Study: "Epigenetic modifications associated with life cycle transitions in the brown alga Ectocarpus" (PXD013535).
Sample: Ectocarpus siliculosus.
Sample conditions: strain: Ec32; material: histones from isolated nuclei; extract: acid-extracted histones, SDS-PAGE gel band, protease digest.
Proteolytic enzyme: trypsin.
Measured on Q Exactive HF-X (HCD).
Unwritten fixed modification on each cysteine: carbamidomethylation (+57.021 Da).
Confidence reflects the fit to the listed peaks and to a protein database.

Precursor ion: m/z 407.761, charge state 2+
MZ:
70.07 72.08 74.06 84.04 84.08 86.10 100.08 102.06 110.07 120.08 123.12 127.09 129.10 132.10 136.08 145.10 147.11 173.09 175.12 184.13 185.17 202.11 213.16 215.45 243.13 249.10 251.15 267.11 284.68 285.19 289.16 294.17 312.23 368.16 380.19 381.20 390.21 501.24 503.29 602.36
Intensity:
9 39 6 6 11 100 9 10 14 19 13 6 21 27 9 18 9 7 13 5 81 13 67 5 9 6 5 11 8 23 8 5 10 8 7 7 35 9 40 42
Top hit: VLVIGGTR
Probability: 95%
Other candidates: none in contention
Chemical formula: C36H67N11O10
Matched intensity: 58%
Bonds covered: 4 of 7
From protein: 38 kDa ribosome-associated protein (38, D8LDG3)
Taxon: Ectocarpus siliculosus
Annotation: imm. V at 72.08, imm. T at 74.06, imm. L/I at 86.10, y1 at 175.12, a2 at 185.17, b2 at 213.16, b3 at 312.23, y4 at 390.21, y5 at 503.29, y6 at 602.36